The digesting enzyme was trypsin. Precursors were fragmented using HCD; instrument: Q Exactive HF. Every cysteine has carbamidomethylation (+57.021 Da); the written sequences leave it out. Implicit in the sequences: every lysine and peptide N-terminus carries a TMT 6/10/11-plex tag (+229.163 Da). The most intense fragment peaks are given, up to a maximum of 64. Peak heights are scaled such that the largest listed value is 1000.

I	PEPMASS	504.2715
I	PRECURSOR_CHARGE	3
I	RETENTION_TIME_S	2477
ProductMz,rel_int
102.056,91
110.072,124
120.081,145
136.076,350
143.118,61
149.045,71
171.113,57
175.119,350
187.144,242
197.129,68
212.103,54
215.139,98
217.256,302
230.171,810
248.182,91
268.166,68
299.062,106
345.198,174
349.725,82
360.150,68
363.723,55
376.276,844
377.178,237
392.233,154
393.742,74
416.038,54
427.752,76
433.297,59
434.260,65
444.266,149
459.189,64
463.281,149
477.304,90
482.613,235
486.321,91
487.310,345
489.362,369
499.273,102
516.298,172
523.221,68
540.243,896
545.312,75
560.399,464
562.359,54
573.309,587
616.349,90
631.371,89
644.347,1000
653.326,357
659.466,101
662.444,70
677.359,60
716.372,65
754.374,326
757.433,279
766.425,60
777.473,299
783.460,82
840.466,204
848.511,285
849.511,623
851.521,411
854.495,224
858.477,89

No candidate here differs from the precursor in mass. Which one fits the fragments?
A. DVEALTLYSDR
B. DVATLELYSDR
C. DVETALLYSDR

DVEALTLYSDR, labeled A. Matched b and y fragment ions: 11 for A, 8 for B and 8 for C.

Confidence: 0.99
Marked peaks: 102.056: E immonium | 136.076: Y immonium | 175.119: y1 | 230.171: whole tag | 345.198: b1 | 360.150: y3-NH3 | 377.178: y3 | 444.266: b2 | 523.221: y4-NH3 | 540.243: y4 | 545.312: a3 | 573.309: b3 | 616.349: a4 | 644.347: b4 | 653.326: y5 | 754.374: y6 | 757.433: b5 | 840.466: b6-H2O | 858.477: b6